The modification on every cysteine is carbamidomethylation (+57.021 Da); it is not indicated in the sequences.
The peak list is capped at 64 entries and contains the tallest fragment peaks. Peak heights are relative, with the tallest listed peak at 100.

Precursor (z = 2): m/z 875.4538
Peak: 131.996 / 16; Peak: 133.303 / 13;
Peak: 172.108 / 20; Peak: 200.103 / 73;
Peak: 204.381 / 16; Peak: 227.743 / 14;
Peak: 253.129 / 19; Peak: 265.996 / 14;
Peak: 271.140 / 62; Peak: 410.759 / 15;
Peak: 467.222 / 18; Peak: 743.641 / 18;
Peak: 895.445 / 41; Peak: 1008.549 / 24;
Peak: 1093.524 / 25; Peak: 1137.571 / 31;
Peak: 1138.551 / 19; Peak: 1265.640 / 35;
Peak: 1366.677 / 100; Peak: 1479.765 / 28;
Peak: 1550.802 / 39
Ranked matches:
1. QAAITQEISEIVGGAAAV, carrying a sodium ion in place of a proton (+21.982 Da) at an undetermined site 40%
Measured neutral mass: 1748.893 Da
Fragment annotation: a2 at 172.108; b2 at 200.103; b3-H2O at 253.129; b3 at 271.140; y10 at 895.445; y11 at 1008.549; b10 at 1093.524; y12 at 1137.571; y13 at 1265.640; y14 at 1366.677; y15 at 1479.765; y16 at 1550.802

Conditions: Proteins were subjected to digestion with trypsin. Precursors were fragmented using HCD; instrument: Q Exactive.